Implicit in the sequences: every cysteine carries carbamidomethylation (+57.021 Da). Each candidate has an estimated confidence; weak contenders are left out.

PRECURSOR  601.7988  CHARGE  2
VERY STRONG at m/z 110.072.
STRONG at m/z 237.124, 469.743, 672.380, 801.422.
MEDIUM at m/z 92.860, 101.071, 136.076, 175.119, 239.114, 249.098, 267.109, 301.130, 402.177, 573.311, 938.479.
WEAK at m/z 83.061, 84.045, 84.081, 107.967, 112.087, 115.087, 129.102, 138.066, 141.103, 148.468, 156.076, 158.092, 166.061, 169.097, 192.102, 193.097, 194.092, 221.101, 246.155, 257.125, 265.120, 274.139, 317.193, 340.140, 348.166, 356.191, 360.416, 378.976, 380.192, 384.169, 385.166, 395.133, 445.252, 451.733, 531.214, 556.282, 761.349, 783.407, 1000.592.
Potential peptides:
1) TYHEVQQAAR, confident
Modifications: none
Molecular formula: C51H79N17O17
Calculated monoisotopic mass: 1201.5840 Da
Peak assignments: [(84.045, "Imm-E-18"), (101.071, "Imm-Q"), (110.072, "Imm-H"), (112.087, "Imm-R-17"), (136.076, "Imm-Y"), (158.092, "y1-17"), (175.119, "y1"), (237.124, "a2"), (239.114, "internal HE-28"), (246.155, "y2"), (249.098, "internal HE-18"), (257.125, "internal QQ"), (265.120, "b2"), (267.109, "internal HE"), (301.130, "internal YH"), (317.193, "y3"), (356.191, "internal VQQ"), (384.169, "b3-18"), (402.177, "b3"), (445.252, "y4"), (469.743, "y8^2+"), (531.214, "b4"), (556.282, "y5-17"), (573.311, "y5"), (672.380, "y6"), (783.407, "y7-18"), (801.422, "y7"), (938.479, "y8")]

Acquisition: The sample: organism: bioreactor microbial community (Methylocystis, Pseudoxanthomonas, Meiothermus); treatment: methane with selenate as electron acceptor. The protease here was trypsin. Which instrument and fragmentation? Q Exactive Plus and HCD.